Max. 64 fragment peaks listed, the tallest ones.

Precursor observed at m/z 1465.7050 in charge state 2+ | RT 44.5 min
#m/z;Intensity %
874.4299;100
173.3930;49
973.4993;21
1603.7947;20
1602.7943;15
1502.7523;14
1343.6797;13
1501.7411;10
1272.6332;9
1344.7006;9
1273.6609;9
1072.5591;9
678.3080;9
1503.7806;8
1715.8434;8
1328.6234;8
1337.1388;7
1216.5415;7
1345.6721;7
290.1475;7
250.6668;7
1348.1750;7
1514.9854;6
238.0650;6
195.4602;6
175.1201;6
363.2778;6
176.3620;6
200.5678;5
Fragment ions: 175.1201 y(1), 290.1475 y(2), 678.3080 y(6), 874.4299 y(8), 973.4993 y(9), 1072.5591 y(10), 1272.6332 y(12), 1343.6797 y(13), 1501.7411 y(15), 1602.7943 y(16), 1328.6234 b(11), 1502.7523 y(15)+i, 1603.7947 y(16)+i
Peptide: TDLYLADEM(+15.99)FITGTAAEVVPVSSVDDR
Match confidence: probable, 90%
Modified residues: oxidation on M9
Chemical formula: C127H200N30O47S
Monoisotopic mass: 2929.3903 Da
Backbone bonds with an ion: 10 of 26
Source protein: Branched-chain-amino-acid aminotransferase (ilvE2, A0A0D8FYL4)
Protein positions: 244-270
Protein's organism: Ferrimicrobium acidiphilum
Observed mass: 2929.395 Da
Order taken from the database: T1-I11, G13-T14, A16-E17, P20-V21, S22-D25

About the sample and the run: The sample was sourced from Ferrimicrobium acidiphilum DSM 19497. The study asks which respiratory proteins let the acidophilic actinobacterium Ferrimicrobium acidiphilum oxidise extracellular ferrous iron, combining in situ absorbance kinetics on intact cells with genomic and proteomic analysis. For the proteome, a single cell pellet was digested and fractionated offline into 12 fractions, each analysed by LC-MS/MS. Conditions of this sample: run type: fraction series; strain: DSM 19497; material: cells; fraction: basic reverse phase fraction 09. Proteolytic enzyme: trypsin. The peptide ions were fragmented by HCD; the mass spectrometer was Orbitrap Fusion.